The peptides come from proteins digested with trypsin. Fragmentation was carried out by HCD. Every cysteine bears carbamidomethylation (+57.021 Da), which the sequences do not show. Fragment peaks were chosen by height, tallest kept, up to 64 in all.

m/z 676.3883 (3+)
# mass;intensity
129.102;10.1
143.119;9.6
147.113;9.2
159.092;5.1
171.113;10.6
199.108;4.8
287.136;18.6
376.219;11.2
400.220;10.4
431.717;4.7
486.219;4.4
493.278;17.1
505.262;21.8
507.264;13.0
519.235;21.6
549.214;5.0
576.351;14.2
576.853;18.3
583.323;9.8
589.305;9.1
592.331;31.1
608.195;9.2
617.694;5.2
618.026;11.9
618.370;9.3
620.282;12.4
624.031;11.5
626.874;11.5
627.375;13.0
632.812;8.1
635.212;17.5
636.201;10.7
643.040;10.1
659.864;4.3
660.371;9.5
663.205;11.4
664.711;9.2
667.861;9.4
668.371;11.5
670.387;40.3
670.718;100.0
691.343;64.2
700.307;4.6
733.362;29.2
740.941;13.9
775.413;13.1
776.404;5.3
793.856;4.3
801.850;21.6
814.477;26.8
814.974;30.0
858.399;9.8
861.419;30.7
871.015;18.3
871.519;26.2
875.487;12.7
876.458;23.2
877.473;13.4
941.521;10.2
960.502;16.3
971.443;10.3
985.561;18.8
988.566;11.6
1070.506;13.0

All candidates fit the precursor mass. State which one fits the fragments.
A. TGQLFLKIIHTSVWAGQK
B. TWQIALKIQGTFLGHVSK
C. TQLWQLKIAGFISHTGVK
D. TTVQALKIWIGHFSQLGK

A, peptide TGQLFLKIIHTSVWAGQK.

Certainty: high
Explained peaks:
147.11 y1
589.31 y5
775.41 y7
876.46 y8
507.26 y9 2+
740.94 y13 2+
814.48 y14 2+
871.02 y15 2+
287.14 b3
400.22 b4
660.37 b6
576.35 b10 2+
626.87 b11 2+
670.39 b12 2+
129.10 y1-H2O
618.37 b11-NH3 2+
670.72 parent-NH3 3+
159.09 imm W
576.85 b10 2+ iso1
627.38 b11 2+ iso1
814.97 y14 2+ iso1
871.52 y15 2+ iso1